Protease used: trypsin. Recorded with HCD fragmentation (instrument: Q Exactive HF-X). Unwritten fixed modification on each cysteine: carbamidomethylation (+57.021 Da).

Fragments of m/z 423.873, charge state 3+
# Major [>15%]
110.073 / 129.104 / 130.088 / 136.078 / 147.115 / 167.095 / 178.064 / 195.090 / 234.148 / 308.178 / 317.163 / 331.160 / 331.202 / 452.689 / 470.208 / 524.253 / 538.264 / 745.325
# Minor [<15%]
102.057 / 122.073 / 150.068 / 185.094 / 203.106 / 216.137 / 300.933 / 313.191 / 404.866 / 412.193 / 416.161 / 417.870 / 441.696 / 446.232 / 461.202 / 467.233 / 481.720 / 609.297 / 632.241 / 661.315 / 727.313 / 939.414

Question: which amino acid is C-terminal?
Lysine (K).

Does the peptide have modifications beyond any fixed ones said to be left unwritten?
Negative.

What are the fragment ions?
y_1 = 147.12; y_2 = 234.15; y_3 = 331.20; y_4 = 446.23; y_5 = 609.30; y_8^2 = 481.72; y_9^2 = 538.26; y_10^3 = 404.87; b_2 = 195.09; b_3 = 308.18; b_5 = 524.25; b_6 = 661.32; b_6^2 = 331.16; b_8 = 939.41; b_8^2 = 470.21; y_1-H2O = 129.10; y_1-NH3 = 130.09; y_2-H2O = 216.14; y_3-H2O = 313.19; b_8-H2O^2 = 461.20; a_2 = 167.10; prec-H2O^3 = 417.87; PS internal = 185.09; DHY internal = 416.16; HLTD internal = 467.23; imm. H = 110.07; imm. Y = 136.08

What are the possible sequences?
GHLTDHYDPSK (prob. 0.99)